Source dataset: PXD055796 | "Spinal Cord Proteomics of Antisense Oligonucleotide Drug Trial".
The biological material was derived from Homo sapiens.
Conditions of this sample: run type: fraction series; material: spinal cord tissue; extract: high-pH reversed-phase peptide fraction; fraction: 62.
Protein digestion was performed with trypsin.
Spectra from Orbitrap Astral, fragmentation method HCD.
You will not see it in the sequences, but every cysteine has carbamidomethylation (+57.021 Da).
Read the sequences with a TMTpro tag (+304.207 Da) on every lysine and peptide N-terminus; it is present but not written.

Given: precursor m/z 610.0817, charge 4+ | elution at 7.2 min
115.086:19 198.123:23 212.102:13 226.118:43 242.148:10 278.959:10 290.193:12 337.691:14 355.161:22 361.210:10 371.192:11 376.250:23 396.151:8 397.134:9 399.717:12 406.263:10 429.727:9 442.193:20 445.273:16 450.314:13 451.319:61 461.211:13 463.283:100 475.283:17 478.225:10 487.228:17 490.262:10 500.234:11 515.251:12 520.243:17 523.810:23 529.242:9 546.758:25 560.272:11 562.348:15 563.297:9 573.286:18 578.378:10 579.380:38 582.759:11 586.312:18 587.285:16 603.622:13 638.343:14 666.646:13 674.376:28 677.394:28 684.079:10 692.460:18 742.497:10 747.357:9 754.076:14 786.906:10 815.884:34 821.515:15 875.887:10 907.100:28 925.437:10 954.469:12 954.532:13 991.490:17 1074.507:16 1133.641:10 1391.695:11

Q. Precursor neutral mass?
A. Multiplying (m/z − 1.00728) by 4 gives a neutral mass of 2436.298 Da.

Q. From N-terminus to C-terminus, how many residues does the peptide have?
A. 17 residues long.

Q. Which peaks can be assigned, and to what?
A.
y2++: 290.193
int PQE: 355.161
int QEL: 371.192
b1: 376.250
int SPQE: 442.193
b2-H2O: 445.273
y1: 451.319
b2: 463.283
y5++: 475.283
y6++: 523.810
y2-NH3: 562.348
y2: 579.380
b4: 674.376
y3: 692.460
b8-H2O: 1074.507
y7: 1133.641
b11: 1391.695

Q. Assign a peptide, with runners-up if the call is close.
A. ASPNSDDTVLSPQELQK
Match probability: 0.99

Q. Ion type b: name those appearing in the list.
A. b1, b2, b4 and b11.